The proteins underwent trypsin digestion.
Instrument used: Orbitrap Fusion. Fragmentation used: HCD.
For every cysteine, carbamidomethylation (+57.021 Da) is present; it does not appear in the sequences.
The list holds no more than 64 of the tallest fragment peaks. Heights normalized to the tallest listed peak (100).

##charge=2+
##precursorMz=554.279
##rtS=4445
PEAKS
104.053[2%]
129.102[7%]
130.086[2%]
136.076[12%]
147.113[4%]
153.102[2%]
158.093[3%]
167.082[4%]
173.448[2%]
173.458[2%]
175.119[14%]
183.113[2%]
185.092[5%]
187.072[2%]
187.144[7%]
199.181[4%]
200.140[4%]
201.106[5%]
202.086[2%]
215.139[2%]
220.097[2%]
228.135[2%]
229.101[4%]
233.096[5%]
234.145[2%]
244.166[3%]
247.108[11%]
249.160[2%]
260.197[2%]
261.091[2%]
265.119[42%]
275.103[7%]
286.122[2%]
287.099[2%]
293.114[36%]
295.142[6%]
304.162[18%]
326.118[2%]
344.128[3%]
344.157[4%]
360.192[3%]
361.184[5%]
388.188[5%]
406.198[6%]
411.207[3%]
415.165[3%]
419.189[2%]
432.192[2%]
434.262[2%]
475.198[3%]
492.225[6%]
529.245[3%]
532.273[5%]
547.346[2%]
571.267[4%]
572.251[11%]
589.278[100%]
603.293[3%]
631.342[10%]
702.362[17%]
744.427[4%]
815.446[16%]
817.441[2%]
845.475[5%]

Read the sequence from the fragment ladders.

With a charge of 2+, the precursor at m/z 554.279 amounts to 1106.543 Da as a neutral molecule.

y ions, from the C-terminus, starting at water plus a proton (19.018):
y1 175.119: +156.101 = R
y2 304.162: +129.043 = E
y3 361.184: +57.022 = G
y4 492.225: +131.041 = M
y5 589.278: +97.053 = P
y6 702.362: +113.084 = L/I
y7 815.446: +113.084 = L/I
Remaining mass between the last y ion and MH+: 292.10 = a gap that fits E + Y (order open)

Start at 1.007 (a proton) and follow the b series from the N-terminus:
b2 293.114: +292.107 = a gap that fits E + Y (order open)
b3 406.198: +113.084 = L/I

What the steps support is [292.107]LLPMGER; they leave the rest open. Each L may be isoleucine.

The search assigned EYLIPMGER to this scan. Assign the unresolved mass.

292.107 = EY (calculated 292.106)
Calculated mass 1106.543 Da; observed 1106.543 Da.

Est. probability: 0.99
Labelled peaks: 104.053 M immonium, 136.076 Y immonium, 158.093 y1-NH3, 175.119 y1, 187.072 int(GE), 201.106 int(PM-CO), 229.101 int(PM), 265.119 a2, 275.103 b2-H2O, 286.122 int(PMG), 293.114 b2, 295.142 y5 2+, 304.162 y2, 344.157 y3-NH3, 361.184 y3, 388.188 b3-H2O, 406.198 b3, 415.165 int(PMGE), 475.198 y4-NH3, 492.225 y4, 571.267 y5-H2O, 572.251 y5-NH3, 589.278 y5, 702.362 y6, 815.446 y7